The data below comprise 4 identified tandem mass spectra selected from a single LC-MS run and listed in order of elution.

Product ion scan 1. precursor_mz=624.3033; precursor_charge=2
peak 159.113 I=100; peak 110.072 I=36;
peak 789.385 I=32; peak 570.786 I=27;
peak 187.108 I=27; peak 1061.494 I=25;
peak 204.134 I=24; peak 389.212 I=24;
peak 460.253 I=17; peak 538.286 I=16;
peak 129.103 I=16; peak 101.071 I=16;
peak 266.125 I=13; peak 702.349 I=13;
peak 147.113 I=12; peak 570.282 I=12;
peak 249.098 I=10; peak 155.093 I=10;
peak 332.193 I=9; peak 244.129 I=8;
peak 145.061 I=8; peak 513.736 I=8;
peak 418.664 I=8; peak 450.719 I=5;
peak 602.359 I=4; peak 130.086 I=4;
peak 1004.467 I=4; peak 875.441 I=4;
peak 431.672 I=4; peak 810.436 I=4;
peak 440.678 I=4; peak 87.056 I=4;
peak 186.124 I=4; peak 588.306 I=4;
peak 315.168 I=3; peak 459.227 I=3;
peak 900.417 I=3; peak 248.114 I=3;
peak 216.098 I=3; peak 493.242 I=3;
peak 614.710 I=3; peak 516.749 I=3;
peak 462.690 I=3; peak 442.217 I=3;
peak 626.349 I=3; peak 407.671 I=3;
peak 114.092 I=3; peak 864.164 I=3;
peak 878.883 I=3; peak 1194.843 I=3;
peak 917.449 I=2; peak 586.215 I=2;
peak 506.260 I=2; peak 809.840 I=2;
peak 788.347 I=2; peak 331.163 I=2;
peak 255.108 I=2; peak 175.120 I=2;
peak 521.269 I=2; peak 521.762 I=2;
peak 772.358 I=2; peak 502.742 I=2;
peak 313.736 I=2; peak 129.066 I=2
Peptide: SVGSQSNQAGQGK
Confidence: very high
Runners-up: none found
Source protein: Histone lysine demethylase PHF8 (PHF8, Q9UPP1)
Organism: Homo sapiens
Marked peaks: y1 at 147.113, y2 at 204.134, y3 at 332.193, y4 at 389.212, y5 at 460.253, y6 at 588.306, y7 at 702.349, y8 at 789.385, y9 at 917.449, y10 at 1004.467, y10^2 at 502.742, y11 at 1061.494, b2 at 187.108, b3 at 244.129, b4 at 331.163, b5 at 459.227, b8 at 788.347, y1-H2O at 129.103, y1-NH3 at 130.086, y2-H2O at 186.124, y3-NH3 at 315.168, y8-NH3 at 772.358, y9-NH3 at 900.417, y9-NH3^2 at 450.719, a2 at 159.113, internal AG at 129.066, internal GS at 145.061, internal SQ at 216.098, immonium N at 87.056, immonium Q at 101.071

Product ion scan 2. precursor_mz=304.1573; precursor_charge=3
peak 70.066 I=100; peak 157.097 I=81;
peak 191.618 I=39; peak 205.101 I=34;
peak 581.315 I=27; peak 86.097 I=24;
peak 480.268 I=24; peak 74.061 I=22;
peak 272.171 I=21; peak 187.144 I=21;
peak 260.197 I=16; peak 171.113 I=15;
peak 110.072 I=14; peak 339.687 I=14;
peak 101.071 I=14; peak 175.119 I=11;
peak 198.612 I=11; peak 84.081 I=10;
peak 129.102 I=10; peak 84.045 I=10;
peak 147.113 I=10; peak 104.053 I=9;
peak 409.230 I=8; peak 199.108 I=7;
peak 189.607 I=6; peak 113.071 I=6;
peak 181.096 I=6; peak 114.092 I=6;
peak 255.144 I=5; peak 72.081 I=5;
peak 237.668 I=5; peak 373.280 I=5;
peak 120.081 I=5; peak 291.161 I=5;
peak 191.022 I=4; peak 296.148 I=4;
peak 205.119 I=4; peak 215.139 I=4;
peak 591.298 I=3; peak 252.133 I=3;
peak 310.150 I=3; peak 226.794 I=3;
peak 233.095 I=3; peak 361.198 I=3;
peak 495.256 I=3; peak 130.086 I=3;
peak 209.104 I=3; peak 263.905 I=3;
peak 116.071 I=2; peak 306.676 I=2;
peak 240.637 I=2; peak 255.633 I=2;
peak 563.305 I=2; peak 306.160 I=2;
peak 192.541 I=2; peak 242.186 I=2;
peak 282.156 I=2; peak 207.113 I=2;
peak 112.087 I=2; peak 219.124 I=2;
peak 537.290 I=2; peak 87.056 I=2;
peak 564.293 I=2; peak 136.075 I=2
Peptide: TMPTAHPR
Confidence: very high
Runners-up: none found
Source protein: Treacle protein (TCOF1, Q13428)
Organism: Homo sapiens
Marked peaks: y1 at 175.119, y2 at 272.171, y3 at 409.230, y3^2 at 205.119, y4 at 480.268, y4^2 at 240.637, y5 at 581.315, y5^2 at 291.161, y6^2 at 339.687, y6^3 at 226.794, b2 at 233.095, y2-NH3 at 255.144, y5-H2O at 563.305, y5-NH3 at 564.293, y5-H2O^2 at 282.156, a1 at 74.061, a2 at 205.101, internal PT-CO at 171.113, internal PT-H2O at 181.096, internal PT at 199.108, internal AH at 209.104, internal TAH at 310.150, immonium P at 70.066, immonium M at 104.053, immonium H at 110.072, immonium R-NH3 at 112.087

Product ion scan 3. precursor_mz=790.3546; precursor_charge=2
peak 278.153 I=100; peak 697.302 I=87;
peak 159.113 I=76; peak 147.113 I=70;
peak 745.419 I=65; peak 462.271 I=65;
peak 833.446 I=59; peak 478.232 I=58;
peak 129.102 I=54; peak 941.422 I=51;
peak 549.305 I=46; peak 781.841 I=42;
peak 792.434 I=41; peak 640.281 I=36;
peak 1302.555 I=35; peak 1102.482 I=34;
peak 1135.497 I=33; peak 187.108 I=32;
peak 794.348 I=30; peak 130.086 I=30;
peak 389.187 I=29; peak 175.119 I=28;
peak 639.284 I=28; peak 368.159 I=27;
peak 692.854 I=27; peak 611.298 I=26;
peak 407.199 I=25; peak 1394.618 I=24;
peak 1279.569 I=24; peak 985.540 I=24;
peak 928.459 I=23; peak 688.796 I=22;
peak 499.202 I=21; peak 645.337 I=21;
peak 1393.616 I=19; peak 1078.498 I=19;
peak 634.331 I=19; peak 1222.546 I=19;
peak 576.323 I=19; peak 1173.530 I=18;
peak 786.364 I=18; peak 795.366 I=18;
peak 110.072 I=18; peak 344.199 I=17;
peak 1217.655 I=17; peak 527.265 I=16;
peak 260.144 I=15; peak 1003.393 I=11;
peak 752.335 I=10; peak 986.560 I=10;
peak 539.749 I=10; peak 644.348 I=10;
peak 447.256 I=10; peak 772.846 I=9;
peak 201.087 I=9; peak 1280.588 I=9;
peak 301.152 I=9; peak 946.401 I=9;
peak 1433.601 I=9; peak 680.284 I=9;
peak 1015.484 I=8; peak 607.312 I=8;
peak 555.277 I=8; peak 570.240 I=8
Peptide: SVNGSGHFC(cam)GVAEMK
Confidence: very high
Runners-up: none found
Marked peaks: y1 at 147.113, y2 at 278.153, y3 at 407.199, y4 at 478.232, y6 at 634.331, y7 at 794.348, y8 at 941.422, y9 at 1078.498, y9^2 at 539.749, y10 at 1135.497, y11 at 1222.546, y12 at 1279.569, y12^2 at 640.281, y13 at 1393.616, y13^2 at 697.302, b2 at 187.108, b3 at 301.152, b7 at 639.284, b8 at 786.364, b9 at 946.401, b10 at 1003.393, b11 at 1102.482, b12 at 1173.530, b13 at 1302.555, b14 at 1433.601, y1-H2O at 129.102, y1-NH3 at 130.086, y2-H2O at 260.144, y3-H2O at 389.187, y13-NH3^2 at 688.796, a2 at 159.113, precursor-NH3^2 at 781.841, internal AE at 201.087, immonium H at 110.072, y13 isotope at 1394.618

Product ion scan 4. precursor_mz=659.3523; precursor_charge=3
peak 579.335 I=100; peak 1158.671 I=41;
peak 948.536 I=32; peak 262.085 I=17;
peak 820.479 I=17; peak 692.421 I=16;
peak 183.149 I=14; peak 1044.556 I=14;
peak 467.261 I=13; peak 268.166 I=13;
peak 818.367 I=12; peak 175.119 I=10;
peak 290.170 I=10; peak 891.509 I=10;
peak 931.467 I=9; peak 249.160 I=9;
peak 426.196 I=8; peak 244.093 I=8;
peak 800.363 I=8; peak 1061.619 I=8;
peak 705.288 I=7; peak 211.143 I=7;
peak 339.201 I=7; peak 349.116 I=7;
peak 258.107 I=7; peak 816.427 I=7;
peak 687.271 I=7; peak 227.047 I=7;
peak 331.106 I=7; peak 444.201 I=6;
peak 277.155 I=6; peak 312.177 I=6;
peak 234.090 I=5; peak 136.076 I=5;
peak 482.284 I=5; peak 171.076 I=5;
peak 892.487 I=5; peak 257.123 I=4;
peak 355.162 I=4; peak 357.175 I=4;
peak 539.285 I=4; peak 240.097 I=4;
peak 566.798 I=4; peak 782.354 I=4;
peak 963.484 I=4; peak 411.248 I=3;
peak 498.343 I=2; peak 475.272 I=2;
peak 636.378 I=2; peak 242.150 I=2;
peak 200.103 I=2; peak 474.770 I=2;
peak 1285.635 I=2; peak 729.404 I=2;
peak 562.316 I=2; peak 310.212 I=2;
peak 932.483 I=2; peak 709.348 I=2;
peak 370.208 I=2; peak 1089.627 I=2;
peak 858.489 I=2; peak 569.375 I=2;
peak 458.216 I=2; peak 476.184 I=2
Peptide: TC(cam)SLDGALPLGAQIPAVHR
Confidence: very high
Runners-up: none found
Source protein: FH1/FH2 domain-containing protein 1 (FHOD1, Q9Y613)
Organism: Homo sapiens
Marked peaks: y1 at 175.119, y2 at 312.177, y3 at 411.248, y4 at 482.284, y5 at 579.335, y5^2 at 290.170, y6 at 692.421, y7 at 820.479, y8 at 891.509, y9 at 948.536, y9^2 at 474.770, y10 at 1061.619, y11 at 1158.671, y12^2 at 636.378, b2 at 262.085, b3 at 349.116, b7 at 705.288, b8 at 818.367, y5-NH3 at 562.316, b3-H2O at 331.106, b7-H2O at 687.271, b8-H2O at 800.363, a2 at 234.090, internal LP-CO at 183.149, internal AQ at 200.103, internal LP at 211.143, internal QI at 242.150, internal DGA at 244.093, internal GAQ at 257.123, internal PLG at 268.166, internal QIP at 339.201, internal LDGA at 357.175, internal LGAQ at 370.208, internal PLGAQ at 467.261, y9^2 isotope at 475.272

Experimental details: Species sampled: Homo sapiens. Sample conditions: material: peripheral blood mononuclear cell nuclear extract; treatment: none (nuclear proteome); extract: nuclear extract, FASP digest; method: label-free, SAX fractionation; fraction: SAX pH 11. Frag. method: HCD.